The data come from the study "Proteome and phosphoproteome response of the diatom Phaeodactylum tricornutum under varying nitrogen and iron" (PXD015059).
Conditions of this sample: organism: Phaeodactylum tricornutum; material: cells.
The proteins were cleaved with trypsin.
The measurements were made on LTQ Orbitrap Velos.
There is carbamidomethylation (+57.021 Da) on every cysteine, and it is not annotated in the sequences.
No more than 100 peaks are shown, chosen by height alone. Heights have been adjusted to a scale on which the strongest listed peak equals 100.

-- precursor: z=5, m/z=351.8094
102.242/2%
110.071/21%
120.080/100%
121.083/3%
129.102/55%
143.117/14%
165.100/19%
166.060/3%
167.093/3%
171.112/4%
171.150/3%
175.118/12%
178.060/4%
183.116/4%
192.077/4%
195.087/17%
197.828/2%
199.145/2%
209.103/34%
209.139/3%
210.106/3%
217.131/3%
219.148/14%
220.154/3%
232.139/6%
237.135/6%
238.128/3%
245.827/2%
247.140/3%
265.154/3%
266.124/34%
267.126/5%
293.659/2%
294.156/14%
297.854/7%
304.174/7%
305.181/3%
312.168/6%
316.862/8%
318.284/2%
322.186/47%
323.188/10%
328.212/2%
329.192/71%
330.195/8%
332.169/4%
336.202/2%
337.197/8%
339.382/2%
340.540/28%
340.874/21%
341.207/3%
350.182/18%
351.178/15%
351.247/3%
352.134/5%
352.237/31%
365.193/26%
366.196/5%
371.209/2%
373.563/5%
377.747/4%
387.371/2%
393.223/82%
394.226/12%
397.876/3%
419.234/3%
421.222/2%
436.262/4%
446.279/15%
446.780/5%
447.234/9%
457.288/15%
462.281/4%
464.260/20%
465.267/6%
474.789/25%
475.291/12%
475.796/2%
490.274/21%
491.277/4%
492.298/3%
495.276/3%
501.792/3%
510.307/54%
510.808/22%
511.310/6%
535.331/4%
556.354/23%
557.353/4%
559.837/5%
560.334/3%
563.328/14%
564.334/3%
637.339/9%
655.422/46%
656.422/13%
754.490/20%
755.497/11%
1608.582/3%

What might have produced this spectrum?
{"AHLAPFVAGHVVVKPGR": "99%"}

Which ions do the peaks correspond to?
110.071 immonium H; 120.080 immonium F; 121.083 immonium F isotope; 143.117 internal-VA-CO; 165.100 y3++; 167.093 internal-GH-CO; 171.112 internal-VA; 171.150 internal-VV-CO; 175.118 y1; 195.087 internal-GH; 199.145 internal-VV; 209.103 b2; 209.139 internal-HV-CO; 210.106 b2 isotope; 219.148 y6+++; 232.139 y2; 237.135 internal-HV; 266.124 internal-AGH; 267.126 internal-AGH isotope; 294.156 internal-GHV; 297.854 y8+++; 304.174 b3-H2O; 312.168 y3-NH3; 316.862 y9+++; 322.186 b3; 323.188 b3 isotope; 328.212 y6++; 329.192 y3; 330.195 y3 isotope; 336.202 internal-HVV; 340.540 y10+++; 340.874 y10+++ isotope; 341.207 y10+++ 2nd isotope; 365.193 internal-VAGH; 366.196 internal-VAGH isotope; 373.563 y11+++; 377.747 y7++; 393.223 b4; 394.226 b4 isotope; 446.279 y8++; 446.780 y8++ isotope; 457.288 y4; 462.281 a5; 474.789 y9++; 475.291 y9++ isotope; 475.796 y9++ 2nd isotope; 490.274 b5; 491.277 b5 isotope; 501.792 y10-NH3++; 510.307 y10++; 510.808 y10++ isotope; 511.310 y10++ 2nd isotope; 556.354 y5; 557.353 y5 isotope; 559.837 y11++; 560.334 y11++ isotope; 637.339 b6; 655.422 y6; 656.422 y6 isotope; 754.490 y7; 755.497 y7 isotope

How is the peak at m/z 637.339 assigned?
The peak at m/z 637.339 belongs to b6, i.e. the first 6 residues (AHLAPF), charge 1+.

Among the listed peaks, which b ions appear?
b2, b3, b4, b5 and b6.